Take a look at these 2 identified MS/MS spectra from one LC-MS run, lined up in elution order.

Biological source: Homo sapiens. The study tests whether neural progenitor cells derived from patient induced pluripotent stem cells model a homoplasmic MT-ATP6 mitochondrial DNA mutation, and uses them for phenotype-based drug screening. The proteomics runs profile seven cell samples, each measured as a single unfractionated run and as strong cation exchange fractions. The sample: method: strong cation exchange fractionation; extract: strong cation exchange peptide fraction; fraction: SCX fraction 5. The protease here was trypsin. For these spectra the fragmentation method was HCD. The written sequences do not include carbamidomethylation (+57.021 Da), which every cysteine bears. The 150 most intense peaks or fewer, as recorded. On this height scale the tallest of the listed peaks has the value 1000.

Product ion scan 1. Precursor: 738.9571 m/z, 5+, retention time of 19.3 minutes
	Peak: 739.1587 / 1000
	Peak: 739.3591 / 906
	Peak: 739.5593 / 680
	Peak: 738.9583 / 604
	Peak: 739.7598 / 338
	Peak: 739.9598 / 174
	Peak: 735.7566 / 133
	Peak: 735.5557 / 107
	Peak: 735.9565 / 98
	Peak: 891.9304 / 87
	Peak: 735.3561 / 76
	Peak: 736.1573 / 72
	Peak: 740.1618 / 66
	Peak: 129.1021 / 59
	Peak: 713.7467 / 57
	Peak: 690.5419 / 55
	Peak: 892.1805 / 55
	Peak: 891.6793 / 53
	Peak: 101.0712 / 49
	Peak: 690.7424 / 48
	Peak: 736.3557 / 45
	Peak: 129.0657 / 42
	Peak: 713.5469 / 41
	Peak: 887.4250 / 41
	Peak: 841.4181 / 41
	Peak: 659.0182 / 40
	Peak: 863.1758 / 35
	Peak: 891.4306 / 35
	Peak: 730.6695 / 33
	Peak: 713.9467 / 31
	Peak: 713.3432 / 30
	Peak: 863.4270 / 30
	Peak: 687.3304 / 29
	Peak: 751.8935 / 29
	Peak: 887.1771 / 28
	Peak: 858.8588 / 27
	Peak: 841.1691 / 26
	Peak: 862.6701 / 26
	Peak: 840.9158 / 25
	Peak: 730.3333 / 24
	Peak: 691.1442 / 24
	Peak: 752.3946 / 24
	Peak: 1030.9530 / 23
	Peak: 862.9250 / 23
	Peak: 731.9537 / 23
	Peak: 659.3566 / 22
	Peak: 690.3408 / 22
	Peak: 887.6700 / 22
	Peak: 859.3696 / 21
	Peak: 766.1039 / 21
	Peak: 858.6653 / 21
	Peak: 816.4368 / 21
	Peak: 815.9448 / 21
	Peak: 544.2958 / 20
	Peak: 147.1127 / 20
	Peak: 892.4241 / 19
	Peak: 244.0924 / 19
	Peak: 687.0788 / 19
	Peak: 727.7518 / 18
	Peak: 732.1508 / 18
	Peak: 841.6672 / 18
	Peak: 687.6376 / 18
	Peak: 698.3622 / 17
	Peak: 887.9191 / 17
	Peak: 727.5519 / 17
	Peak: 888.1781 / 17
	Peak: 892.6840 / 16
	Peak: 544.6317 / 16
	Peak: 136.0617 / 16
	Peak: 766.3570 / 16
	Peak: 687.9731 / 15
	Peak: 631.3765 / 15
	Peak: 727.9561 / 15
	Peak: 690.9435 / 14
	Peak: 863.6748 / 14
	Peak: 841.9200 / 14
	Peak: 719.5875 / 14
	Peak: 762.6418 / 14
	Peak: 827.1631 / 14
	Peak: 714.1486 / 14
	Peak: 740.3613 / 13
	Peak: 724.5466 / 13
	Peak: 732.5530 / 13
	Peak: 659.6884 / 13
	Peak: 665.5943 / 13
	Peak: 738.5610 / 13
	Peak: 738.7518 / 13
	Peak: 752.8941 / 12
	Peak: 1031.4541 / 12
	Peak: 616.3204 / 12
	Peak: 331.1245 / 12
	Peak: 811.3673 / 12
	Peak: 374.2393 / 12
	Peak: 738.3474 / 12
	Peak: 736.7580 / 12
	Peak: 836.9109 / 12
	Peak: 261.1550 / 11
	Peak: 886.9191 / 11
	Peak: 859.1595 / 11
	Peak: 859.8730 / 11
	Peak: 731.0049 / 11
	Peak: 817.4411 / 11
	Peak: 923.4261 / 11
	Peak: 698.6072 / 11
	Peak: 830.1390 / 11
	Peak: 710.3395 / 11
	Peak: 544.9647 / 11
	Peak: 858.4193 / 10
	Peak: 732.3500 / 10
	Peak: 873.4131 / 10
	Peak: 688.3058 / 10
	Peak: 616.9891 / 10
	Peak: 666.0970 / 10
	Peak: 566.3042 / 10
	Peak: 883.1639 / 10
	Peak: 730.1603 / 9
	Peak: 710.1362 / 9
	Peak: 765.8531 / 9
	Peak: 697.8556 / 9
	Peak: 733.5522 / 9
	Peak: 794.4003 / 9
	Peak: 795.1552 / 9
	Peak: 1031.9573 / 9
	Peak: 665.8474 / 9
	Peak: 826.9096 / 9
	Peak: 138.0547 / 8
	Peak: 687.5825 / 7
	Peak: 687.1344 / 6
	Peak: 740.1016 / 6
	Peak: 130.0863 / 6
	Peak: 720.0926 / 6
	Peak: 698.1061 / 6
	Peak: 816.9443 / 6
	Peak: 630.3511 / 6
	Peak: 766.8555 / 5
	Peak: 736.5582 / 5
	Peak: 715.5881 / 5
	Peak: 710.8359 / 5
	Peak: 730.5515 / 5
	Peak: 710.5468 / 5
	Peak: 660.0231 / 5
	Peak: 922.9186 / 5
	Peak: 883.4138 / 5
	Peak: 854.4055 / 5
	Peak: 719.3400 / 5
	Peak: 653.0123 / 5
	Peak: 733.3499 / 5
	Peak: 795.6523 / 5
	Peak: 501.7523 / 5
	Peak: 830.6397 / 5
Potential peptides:
1. GADSGEEKEEGINREDKTDKGGEKGKEADKEINK: 0.90
Precursor error: -3.4 ppm; Explained intensity: 70%
Assigned peaks: p 5+ isotope (739.1587), p 5+ 2nd isotope (739.3591), p 5+ 3rd isotope (739.5593), p 5+ (738.9583), p-NH3 5+ isotope (735.7566), p-NH3 5+ (735.5557), p-NH3 5+ 2nd isotope (735.9565), p-H2O 5+ (735.3561), p-NH3 5+ 3rd isotope (736.1573), y1-H2O (129.1021), y32 5+ 2nd isotope (713.7467), y31 5+ isotope (690.5419), a2 (101.0712), y31 5+ 2nd isotope (690.7424), b2 (129.0657), y32 5+ isotope (713.5469), y18 3+ (659.0182), b20 3+ isotope (730.6695), y32 5+ 3rd isotope (713.9467), y32 5+ (713.3432), y14 2+ (751.8935), b20 3+ (730.3333), y14 2+ isotope (752.3946), b19 2+ (1030.9530), y18 3+ isotope (659.3566), y31 5+ (690.3408), y15 2+ (815.9448), y15 3+ (544.2958), y1 (147.1127), b3 (244.0924), y33 5+ isotope (727.7518), b19 3+ (687.6376), y33 5+ (727.5519), y15 3+ isotope (544.6317), b19 3+ isotope (687.9731), y5 (631.3765), y33 5+ 2nd isotope (727.9561), y31 5+ 3rd isotope (690.9435), y18 3+ 2nd isotope (659.6884), y14 2+ 2nd isotope (752.8941), b19 2+ isotope (1031.4541), y17 3+ (616.3204), b4 (331.1245), b23 3+ (811.3673), y3 (374.2393), y2 (261.1550), b20 3+ 2nd isotope (731.0049), y15 3+ 2nd isotope (544.9647), b19 3+ 2nd isotope (688.3058), y10 2+ (566.3042), b19 2+ 2nd isotope (1031.9573), y1-NH3 (130.0863), y11 2+ (630.3511), y18 3+ 3rd isotope (660.0231), b17 2+ (922.9186)

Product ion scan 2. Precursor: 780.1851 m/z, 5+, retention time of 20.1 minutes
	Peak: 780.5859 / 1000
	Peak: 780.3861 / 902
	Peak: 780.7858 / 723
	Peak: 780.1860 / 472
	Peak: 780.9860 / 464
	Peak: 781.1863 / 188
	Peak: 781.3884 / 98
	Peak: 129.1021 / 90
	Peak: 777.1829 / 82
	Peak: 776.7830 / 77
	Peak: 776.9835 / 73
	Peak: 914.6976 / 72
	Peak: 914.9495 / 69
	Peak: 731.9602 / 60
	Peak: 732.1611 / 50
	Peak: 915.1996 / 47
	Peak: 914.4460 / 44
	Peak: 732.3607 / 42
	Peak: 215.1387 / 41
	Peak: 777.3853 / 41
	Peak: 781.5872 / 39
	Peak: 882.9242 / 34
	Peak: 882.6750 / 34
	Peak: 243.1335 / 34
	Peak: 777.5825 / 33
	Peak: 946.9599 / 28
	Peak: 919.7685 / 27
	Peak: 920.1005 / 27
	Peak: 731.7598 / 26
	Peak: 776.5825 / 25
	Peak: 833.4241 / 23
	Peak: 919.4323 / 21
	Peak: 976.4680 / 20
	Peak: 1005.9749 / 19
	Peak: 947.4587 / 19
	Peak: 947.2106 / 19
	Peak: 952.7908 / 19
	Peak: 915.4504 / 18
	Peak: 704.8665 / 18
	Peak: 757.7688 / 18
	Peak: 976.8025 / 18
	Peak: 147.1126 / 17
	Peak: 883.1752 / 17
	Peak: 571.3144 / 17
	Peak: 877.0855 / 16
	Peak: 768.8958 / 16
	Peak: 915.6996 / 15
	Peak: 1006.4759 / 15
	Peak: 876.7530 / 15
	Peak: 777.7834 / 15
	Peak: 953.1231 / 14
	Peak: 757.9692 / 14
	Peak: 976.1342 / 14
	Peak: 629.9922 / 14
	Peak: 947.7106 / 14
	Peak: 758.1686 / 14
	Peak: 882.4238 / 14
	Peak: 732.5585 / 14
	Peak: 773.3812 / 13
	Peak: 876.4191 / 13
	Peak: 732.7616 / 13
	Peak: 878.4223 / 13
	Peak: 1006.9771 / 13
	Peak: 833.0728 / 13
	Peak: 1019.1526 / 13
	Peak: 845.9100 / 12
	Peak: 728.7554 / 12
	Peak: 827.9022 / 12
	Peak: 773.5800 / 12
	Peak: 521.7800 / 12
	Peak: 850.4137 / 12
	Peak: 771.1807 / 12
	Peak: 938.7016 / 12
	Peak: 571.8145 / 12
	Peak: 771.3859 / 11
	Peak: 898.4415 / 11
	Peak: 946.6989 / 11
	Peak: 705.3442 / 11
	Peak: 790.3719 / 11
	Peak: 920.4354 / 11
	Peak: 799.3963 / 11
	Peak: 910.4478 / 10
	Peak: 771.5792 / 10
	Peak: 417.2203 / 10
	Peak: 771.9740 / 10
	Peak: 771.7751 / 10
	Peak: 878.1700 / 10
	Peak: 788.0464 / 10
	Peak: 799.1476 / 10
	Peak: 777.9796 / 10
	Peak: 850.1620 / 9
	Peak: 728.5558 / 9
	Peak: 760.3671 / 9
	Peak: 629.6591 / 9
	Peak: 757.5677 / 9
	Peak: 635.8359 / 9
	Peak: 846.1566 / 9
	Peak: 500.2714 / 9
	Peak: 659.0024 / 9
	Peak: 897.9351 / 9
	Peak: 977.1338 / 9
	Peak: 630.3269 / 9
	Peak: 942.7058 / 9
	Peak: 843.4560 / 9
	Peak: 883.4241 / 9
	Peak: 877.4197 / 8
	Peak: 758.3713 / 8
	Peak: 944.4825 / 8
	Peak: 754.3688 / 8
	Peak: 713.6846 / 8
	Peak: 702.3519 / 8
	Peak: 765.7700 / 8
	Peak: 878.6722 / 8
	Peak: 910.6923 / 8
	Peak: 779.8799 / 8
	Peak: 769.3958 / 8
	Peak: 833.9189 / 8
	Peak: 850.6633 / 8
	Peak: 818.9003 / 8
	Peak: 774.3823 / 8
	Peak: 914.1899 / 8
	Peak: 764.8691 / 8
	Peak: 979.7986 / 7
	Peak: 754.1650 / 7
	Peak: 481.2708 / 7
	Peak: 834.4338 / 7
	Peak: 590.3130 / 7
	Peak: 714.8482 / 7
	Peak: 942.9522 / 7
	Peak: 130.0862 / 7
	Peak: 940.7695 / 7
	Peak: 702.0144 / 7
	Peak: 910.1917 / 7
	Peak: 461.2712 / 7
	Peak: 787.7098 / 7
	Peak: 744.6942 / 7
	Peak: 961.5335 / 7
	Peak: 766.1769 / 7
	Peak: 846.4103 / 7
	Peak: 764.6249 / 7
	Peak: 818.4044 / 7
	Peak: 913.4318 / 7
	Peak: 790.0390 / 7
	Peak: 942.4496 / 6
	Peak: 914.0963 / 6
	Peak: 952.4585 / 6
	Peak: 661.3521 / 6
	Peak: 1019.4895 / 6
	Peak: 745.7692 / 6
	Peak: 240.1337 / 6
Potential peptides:
1. IEKEQSKQAVEMKNDKSEEEQSSSSVKKDETNVK: 0.99
Precursor error: -1.7 ppm; Explained intensity: 70%
Assigned peaks: p 5+ 2nd isotope (780.5859), p 5+ isotope (780.3861), p 5+ 3rd isotope (780.7858), p 5+ (780.1860), y1-H2O (129.1021), p-NH3 5+ 2nd isotope (777.1829), p-NH3 5+ (776.7830), p-NH3 5+ isotope (776.9835), y32 5+ isotope (731.9602), y32 5+ 2nd isotope (732.1611), y32 5+ 3rd isotope (732.3607), a2 (215.1387), p-NH3 5+ 3rd isotope (777.3853), b2 (243.1335), y24 3+ isotope (919.7685), y24 3+ 2nd isotope (920.1005), y32 5+ (731.7598), p-H2O 5+ (776.5825), y24 3+ (919.4323), y26 3+ isotope (976.4680), y18 2+ (1005.9749), y25 3+ isotope (952.7908), y13 2+ (704.8665), y33 5+ isotope (757.7688), y26 3+ 2nd isotope (976.8025), y1 (147.1126), b10 2+ (571.3144), y23 3+ 2nd isotope (877.0855), y14 2+ (768.8958), y18 2+ isotope (1006.4759), y23 3+ isotope (876.7530), y25 3+ 2nd isotope (953.1231), y33 5+ 2nd isotope (757.9692), y26 3+ (976.1342), b16 3+ isotope (629.9922), y33 5+ 3rd isotope (758.1686), y23 3+ (876.4191), y18 2+ 2nd isotope (1006.9771), b9 2+ (521.7800), b10 2+ isotope (571.8145), y16 2+ isotope (898.4415), y6 (705.3442), y21 3+ isotope (790.3719), y24 3+ 3rd isotope (920.4354), y7 2+ (417.2203), b20 3+ isotope (788.0464), b16 3+ (629.6591), y33 5+ (757.5677), b11 2+ (635.8359), b4 (500.2714), y16 2+ (897.9351), y26 3+ 3rd isotope (977.1338), b16 3+ 2nd isotope (630.3269), b7 (843.4560), y23 3+ 3rd isotope (877.4197), y19 3+ (713.6846), y14 2+ isotope (769.3958), y8 2+ (481.2708), y5 (590.3130), y1-NH3 (130.0862), y4 (461.2712), b20 3+ (787.7098), b19 3+ (744.6942), y8 (961.5335), y21 3+ (790.0390), y25 3+ (952.4585), y12 2+ (661.3521)